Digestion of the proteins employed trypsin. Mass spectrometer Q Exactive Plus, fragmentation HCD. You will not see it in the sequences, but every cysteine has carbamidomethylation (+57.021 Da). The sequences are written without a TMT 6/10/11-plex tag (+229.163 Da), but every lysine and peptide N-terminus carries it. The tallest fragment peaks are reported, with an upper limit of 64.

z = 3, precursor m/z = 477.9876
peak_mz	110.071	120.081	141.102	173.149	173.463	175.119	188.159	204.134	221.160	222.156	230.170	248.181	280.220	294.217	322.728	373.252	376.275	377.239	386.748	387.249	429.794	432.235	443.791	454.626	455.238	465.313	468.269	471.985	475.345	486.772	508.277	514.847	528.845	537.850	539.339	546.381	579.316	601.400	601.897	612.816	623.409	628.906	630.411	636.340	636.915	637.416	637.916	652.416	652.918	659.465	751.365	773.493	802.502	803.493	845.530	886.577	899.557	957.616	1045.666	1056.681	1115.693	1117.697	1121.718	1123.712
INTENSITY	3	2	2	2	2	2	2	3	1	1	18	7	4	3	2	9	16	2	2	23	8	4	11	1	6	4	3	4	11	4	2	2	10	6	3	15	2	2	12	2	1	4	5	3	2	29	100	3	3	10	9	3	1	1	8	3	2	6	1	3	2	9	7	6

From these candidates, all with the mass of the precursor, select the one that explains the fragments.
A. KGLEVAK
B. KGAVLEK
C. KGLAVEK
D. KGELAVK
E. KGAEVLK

KGELAVK, choice D. Ion matches (b and y): 9 for A, 6 for B, 6 for C, 14 for D and 6 for E.

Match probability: 99%
Labelled peaks: 230.170 tag ion | 294.217 b1^2+ | 322.728 b2^2+ | 376.275 y1 | 387.249 b3^2+ | 443.791 b4^2+ | 471.985 parent-H2O^3+ | 475.345 y2 | 528.845 b6^2+ | 546.381 y3 | 659.465 y4 | 773.493 b3 | 845.530 y6 | 886.577 b4 | 957.616 b5 | 1056.681 b6